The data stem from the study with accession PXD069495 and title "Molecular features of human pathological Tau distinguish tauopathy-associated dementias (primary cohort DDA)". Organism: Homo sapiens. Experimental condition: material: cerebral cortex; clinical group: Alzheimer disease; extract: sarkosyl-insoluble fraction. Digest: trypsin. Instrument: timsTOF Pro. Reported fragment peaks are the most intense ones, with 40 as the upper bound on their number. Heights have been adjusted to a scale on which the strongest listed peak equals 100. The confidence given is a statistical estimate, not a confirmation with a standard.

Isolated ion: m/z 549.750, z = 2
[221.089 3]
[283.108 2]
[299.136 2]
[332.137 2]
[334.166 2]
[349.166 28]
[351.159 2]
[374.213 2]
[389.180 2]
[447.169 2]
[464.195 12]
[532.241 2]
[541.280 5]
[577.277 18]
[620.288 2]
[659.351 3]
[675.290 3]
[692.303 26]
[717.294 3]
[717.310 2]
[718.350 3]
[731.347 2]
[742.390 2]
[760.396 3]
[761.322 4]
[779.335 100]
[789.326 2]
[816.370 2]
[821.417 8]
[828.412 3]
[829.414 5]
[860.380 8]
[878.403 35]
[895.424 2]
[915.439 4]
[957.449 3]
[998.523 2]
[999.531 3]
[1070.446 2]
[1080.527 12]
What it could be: {"GYVSDIDC[Propionamide]R": "confident"}
Mods: propionamide on C8
Molecular formula: C45H71N13O17S
Explained intensity: 71%
Cleavages seen: 6 of 8
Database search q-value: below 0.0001
Protein's organism: Homo sapiens
Stretches of unproven order: G1-Y2, C8-R9
Annotation: 349.166 -> y2, 464.195 -> y3, 577.277 -> y4, 692.303 -> y5, 779.335 -> y6, 878.403 -> y7, 221.089 -> b2, 332.137 -> y2-NH3, 447.169 -> y3-NH3, 761.322 -> y6-H2O, 389.180 -> b4-H2O